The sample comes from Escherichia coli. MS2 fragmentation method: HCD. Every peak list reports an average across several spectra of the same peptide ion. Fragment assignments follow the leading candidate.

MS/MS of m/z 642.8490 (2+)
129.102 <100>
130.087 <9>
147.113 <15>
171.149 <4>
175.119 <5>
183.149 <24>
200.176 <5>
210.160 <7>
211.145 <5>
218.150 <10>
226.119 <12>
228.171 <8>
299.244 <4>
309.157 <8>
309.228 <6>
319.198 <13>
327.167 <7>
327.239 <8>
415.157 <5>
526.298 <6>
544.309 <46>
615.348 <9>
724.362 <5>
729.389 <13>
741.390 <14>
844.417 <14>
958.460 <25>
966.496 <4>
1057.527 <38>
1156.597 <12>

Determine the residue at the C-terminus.
Lysine, written K.

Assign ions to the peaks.
147.113: y1
218.150: y2
319.198: y3
544.309: y5
615.348: y6
729.389: y7
844.417: y8
958.460: y9
1057.527: y10
1156.597: y11
228.171: b2
327.239: b3
741.390: b7
966.496: b9
129.102: y1-18
130.087: y1-17
526.298: y5-18
210.160: b2-18
211.145: b2-17
309.228: b3-18
327.167: b6-17^2+
724.362: b7-17
200.176: a2
299.244: a3
226.119: internal-PQ
415.157: internal-NDNA

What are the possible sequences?
KVVNDNAPQTAK
Conf.: 99%

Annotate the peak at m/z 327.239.
m/z 327.239 is due to b3, that is, the first 3 residues (KVV), charge 1+.

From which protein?
Cell division protein FtsZ (ftsZ, P0A9A6), residues 356 to 367.